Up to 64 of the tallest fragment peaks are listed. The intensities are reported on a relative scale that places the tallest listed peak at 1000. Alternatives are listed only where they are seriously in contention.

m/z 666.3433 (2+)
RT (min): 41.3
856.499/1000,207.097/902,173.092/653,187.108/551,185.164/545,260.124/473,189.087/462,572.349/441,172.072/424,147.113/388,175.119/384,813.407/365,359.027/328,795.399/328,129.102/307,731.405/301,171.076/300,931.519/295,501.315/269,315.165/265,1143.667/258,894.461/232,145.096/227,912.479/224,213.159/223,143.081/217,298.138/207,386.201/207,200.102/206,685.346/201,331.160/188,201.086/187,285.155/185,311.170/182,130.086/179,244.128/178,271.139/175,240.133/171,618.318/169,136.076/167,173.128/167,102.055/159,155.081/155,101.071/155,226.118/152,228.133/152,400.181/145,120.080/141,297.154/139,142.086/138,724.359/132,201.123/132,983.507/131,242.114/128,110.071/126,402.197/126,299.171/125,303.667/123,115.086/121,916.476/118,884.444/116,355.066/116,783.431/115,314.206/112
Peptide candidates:
* EAAQK[Carboxymethyl]VGAVAAATS (likely)
Measured neutral mass: 1330.672 Da
Assigned peaks:
  101.071 Q immonium
  102.055 a1
  173.092 a2
  189.087 y2-H2O
  201.086 b2
  207.097 y2
  228.133 int(VGA)
  244.128 a3
  260.124 y3-H2O
  271.139 int(AAQ)
  299.171 int(GAVA)
  315.165 int(AAAT)
  331.160 y4-H2O
  386.201 int(AQK[Carboxymethyl])
  400.181 b4
  402.197 y5-H2O
  685.346 b6
  724.359 b7-H2O
  795.399 b8-H2O
  813.407 b8
  894.461 b9-H2O
  912.479 b9
  983.507 b10

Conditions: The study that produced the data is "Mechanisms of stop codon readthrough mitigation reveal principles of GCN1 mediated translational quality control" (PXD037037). The study covers Caenorhabditis elegans and Homo sapiens. Digestion was done with trypsin. The measurements used Q Exactive HF as the mass spectrometer and HCD for fragmentation.